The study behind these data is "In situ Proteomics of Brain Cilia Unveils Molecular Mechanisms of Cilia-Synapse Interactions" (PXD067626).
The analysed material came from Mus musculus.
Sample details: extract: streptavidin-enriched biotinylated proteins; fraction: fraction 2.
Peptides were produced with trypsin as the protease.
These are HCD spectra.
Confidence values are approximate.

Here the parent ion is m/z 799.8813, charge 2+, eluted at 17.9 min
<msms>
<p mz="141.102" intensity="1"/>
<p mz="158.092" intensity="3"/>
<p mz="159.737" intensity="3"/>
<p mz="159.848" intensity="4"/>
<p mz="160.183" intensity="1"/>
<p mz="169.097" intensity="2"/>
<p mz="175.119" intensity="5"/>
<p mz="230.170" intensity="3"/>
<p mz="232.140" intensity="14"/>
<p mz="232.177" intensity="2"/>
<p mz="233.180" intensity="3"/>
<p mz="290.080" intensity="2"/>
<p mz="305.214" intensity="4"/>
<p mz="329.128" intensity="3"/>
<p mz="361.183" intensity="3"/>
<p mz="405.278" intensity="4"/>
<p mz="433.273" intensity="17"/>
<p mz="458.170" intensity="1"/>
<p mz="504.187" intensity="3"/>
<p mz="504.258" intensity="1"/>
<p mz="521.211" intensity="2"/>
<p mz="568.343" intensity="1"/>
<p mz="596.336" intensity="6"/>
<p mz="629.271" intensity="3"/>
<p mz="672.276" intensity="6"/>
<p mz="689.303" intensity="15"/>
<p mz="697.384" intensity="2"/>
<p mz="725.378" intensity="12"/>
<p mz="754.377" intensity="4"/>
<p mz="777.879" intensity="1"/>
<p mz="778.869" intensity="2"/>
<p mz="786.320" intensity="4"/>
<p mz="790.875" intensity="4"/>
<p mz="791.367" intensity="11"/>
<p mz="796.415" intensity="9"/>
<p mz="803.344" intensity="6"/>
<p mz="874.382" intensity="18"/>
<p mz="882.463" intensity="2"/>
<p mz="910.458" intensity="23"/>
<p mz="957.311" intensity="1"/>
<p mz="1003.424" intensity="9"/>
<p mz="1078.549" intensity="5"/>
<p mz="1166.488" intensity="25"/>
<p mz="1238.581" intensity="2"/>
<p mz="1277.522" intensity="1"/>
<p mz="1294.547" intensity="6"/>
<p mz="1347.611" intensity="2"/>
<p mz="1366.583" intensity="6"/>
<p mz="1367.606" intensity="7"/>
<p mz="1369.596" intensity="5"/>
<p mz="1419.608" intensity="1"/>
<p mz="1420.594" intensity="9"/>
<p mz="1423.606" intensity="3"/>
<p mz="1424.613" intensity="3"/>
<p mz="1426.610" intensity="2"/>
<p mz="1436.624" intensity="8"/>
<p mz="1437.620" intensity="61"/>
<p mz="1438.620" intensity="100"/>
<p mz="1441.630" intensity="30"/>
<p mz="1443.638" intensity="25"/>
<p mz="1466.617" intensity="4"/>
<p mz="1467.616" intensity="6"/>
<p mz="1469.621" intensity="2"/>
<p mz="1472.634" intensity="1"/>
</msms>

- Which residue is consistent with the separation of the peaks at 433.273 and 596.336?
  The step is 163.063; tyrosine (Y) has residue mass 163.063 and matches it.

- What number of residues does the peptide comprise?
  11 residues.

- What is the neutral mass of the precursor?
  Neutral mass: 1597.748 Da; formula: (m/z − 1.00728) × 2.

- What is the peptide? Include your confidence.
  * (+304.21)-QYEANPAC(+57.02)EGR, probability 0.99

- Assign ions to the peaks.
  141.102 [int PA-CO]; 158.092 [y1-NH3]; 169.097 [int PA]; 175.119 [y1]; 232.140 [y2]; 290.080 [int C(+57.02)E]; 305.214 [whole tag]; 329.128 [int PAC(+57.02)]; 361.183 [y3]; 405.278 [a1]; 433.273 [b1]; 458.170 [int PAC(+57.02)E]; 504.187 [y4-NH3]; 521.211 [y4]; 568.343 [a2]; 596.336 [b2]; 672.276 [y6-NH3]; 689.303 [y6]; 697.384 [a3]; 725.378 [b3]; 786.320 [y7-NH3]; 790.875 [precursor-H2O++]; 791.367 [precursor-NH3++]; 796.415 [b4]; 803.344 [y7]; 874.382 [y8]; 882.463 [a5]; 910.458 [b5]; 1003.424 [y9]; 1078.549 [b7]; 1166.488 [y10]; 1238.581 [b8]